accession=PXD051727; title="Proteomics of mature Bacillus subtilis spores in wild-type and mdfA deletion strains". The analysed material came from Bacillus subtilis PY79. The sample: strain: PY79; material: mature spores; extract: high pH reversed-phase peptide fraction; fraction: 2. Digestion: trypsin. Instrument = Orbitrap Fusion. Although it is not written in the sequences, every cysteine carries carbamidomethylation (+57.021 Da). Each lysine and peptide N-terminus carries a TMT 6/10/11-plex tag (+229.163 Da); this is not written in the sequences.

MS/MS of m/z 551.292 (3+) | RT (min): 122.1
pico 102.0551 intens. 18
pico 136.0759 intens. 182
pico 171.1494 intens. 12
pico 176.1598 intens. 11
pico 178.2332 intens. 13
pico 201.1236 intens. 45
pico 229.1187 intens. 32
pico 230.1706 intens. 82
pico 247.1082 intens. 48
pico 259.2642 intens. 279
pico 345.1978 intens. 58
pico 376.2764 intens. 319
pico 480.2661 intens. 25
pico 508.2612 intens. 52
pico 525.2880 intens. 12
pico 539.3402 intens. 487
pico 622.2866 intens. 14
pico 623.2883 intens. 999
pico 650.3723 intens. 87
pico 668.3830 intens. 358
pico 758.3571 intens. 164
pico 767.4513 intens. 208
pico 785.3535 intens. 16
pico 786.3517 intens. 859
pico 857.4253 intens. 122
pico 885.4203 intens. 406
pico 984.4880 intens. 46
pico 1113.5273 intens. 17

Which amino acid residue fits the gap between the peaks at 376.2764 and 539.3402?
The separation is 163.0638, consistent with tyrosine (Y) at residue mass 163.0633.

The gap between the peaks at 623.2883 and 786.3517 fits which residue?
Gap of 163.0634 observed, consistent with residue mass 163.0633 for tyrosine (Y).

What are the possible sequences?
  DYDYVVEYK (0.99)

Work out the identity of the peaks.
E immonium 102.06
Y immonium 136.08
int. VE-CO 201.12
int. VE 229.12
tag ion 230.17
b1+ 345.20
y1+ 376.28
a2+ 480.27
b2+ 508.26
y2+ 539.34
b3+ 623.29
y3-H2O+ 650.37
y3+ 668.38
a4+ 758.36
y4+ 767.45
b4+ 786.35
a5+ 857.43
b5+ 885.42
b6+ 984.49
b7+ 1113.53

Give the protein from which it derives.
Spore coat protein C (cotC, P07790), residues 52 to 60.

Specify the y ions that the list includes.
y1, y2, y3 and y4.